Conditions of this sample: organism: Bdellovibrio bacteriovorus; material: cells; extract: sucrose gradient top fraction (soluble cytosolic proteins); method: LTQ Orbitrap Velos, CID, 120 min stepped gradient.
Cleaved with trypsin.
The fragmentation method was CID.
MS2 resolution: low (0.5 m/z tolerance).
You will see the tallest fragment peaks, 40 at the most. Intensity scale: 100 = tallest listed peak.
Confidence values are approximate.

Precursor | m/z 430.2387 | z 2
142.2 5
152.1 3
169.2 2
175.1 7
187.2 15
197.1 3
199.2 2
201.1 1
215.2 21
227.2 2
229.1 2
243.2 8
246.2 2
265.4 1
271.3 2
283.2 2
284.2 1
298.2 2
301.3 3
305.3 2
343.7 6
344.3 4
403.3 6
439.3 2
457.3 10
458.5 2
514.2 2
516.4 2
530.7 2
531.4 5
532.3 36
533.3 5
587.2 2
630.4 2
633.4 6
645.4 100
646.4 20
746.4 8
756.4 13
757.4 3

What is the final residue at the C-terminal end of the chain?
Arginine, R.

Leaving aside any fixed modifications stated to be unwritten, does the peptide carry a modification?
No modifications to list.

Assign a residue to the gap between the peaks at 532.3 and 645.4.
The difference is 113.1, which corresponds to leucine or isoleucine (L/I), residue mass 113.1.

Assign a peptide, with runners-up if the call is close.
LTIEPMR
Conf.: 99%

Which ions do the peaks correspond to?
175.1 → y1
187.2 → a2
197.1 → b2-H2O
215.2 → b2
403.3 → y3
439.3 → b4-H2O
457.3 → b4
458.5 → b4 isotope
532.3 → y4
533.3 → y4 isotope
645.4 → y5
646.4 → y5 isotope
746.4 → y6

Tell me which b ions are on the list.
b2 and b4.